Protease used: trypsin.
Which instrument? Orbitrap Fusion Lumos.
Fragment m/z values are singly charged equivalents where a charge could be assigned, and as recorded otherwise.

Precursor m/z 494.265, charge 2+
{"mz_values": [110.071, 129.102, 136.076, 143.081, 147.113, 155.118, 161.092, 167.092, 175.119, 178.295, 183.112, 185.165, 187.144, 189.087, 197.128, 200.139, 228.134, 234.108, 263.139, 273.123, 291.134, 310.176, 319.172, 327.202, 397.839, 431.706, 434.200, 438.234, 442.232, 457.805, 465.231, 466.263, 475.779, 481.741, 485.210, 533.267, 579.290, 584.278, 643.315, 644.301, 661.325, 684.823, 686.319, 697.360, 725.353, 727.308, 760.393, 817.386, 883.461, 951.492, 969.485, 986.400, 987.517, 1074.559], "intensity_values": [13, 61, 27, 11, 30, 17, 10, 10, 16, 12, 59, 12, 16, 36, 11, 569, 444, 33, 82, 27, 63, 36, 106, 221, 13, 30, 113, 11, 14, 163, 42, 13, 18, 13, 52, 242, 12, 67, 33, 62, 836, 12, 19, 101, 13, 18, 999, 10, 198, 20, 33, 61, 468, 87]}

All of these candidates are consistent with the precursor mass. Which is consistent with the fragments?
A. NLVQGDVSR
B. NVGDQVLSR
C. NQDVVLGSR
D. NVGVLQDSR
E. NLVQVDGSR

E = NLVQVDGSR.

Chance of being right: 99%
Marked peaks: [(175.119, "y1+"), (200.139, "a2+"), (228.134, "b2+"), (310.176, "b3-NH3+"), (319.172, "y3+"), (327.202, "b3+"), (434.200, "y4+"), (438.234, "b4-NH3+"), (442.232, "VQVD internal"), (533.267, "y5+"), (643.315, "y6-H2O+"), (644.301, "y6-NH3+"), (661.325, "y6+"), (760.393, "y7+"), (987.517, "parent+")]